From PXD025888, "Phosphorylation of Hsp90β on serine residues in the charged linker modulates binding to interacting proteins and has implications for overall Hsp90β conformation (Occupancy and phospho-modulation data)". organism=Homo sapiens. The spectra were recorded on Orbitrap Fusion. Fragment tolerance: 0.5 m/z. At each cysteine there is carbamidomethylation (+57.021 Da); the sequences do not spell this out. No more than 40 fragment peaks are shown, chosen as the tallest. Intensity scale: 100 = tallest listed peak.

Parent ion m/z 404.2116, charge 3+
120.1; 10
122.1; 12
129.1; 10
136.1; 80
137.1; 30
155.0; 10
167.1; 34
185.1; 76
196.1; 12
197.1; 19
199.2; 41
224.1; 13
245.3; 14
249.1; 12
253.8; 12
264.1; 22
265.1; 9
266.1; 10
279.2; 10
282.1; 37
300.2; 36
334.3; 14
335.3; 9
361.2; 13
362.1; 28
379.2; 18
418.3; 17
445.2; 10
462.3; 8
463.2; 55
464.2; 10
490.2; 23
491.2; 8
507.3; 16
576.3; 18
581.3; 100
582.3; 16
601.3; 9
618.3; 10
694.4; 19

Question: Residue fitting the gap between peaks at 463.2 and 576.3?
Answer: Between the peaks lies a gap of 113.1, matching leucine or isoleucine (L/I), for which the residue mass is 113.1.

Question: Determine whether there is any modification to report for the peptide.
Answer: Yes, it has a heavy SILAC label on R9.

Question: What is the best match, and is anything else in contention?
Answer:
1) QIHQQLYDR(+10), high

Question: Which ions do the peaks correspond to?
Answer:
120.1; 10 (unassigned)
122.1; 12 (unassigned)
129.1; 10 (unassigned)
136.1; 80 (Imm-Y)
137.1; 30 (unassigned)
155.0; 10 (unassigned)
167.1; 34 (y1-H2O)
185.1; 76 (y1)
196.1; 12 (unassigned)
197.1; 19 (unassigned)
199.2; 41 (unassigned)
224.1; 13 (b2-H2O)
245.3; 14 (unassigned)
249.1; 12 (unassigned)
253.8; 12 (unassigned)
264.1; 22 (unassigned)
265.1; 9 (unassigned)
266.1; 10 (unassigned)
279.2; 10 (unassigned)
282.1; 37 (y2-H2O)
300.2; 36 (y2)
334.3; 14 (unassigned)
335.3; 9 (unassigned)
361.2; 13 (b3-H2O)
362.1; 28 (b3-NH3)
379.2; 18 (b3)
418.3; 17 (unassigned)
445.2; 10 (y3-H2O)
462.3; 8 (unassigned)
463.2; 55 (y3)
464.2; 10 (y3 iso1)
490.2; 23 (unassigned)
491.2; 8 (unassigned)
507.3; 16 (b4)
576.3; 18 (y4)
581.3; 100 (unassigned)
582.3; 16 (unassigned)
601.3; 9 (unassigned)
618.3; 10 (unassigned)
694.4; 19 (unassigned)

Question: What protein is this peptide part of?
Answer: Tubulin-specific chaperone D (TBCD, Q9BTW9), residues 657 to 665.

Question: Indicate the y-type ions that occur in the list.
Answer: y1, y2, y3 and y4.